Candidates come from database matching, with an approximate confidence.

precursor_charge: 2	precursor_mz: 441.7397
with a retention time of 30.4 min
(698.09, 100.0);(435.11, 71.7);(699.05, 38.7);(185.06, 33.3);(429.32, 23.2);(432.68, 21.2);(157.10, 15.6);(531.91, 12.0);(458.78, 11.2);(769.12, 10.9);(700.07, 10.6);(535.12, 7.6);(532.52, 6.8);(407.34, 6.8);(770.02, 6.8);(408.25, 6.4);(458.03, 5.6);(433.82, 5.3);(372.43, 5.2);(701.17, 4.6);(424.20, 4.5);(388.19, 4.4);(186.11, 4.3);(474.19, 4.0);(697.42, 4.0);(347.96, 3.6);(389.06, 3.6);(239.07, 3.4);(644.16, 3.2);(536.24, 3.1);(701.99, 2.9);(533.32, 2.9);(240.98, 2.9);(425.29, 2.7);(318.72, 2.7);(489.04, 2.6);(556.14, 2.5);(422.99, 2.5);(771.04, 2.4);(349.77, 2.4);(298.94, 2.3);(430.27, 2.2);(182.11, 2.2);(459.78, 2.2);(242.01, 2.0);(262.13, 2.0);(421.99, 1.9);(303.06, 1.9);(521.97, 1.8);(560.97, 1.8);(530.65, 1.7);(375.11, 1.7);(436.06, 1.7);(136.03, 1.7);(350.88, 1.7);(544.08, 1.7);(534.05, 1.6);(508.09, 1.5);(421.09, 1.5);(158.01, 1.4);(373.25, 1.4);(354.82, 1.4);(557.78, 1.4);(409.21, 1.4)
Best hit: IAYKPAGY, probability 98%
PTMs: none
Monoisotopic mass: 881.4647 Da
Precursor mass error: +0.2 ppm
Bonds covered: 5 of 7
Termini: one end was not made by the enzyme
Stretches of unproven order: K4-A6
Peak labels: 182.11 is y1, 239.07 is y2, 535.12 is y5, 698.09 is y6, 769.12 is y7, 185.06 is b2, 347.96 is b3, 644.16 is b6, 458.03 is b4-H2O, 556.14 is b5-NH3, 157.10 is a2, 432.68 is prec-H2O^2+, 536.24 is y5 iso1, 699.05 is y6 iso1, 770.02 is y7 iso1

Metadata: Untargeted LC-MS runs of samples labelled Opuntia (prickly pear cactus), in two groups coded E and EndoR that were acquired on different occasions. Enzymatic digestion was performed using trypsin. Fragmentation technique: CID. Fragments were measured at unit resolution, so match them within 0.5 m/z.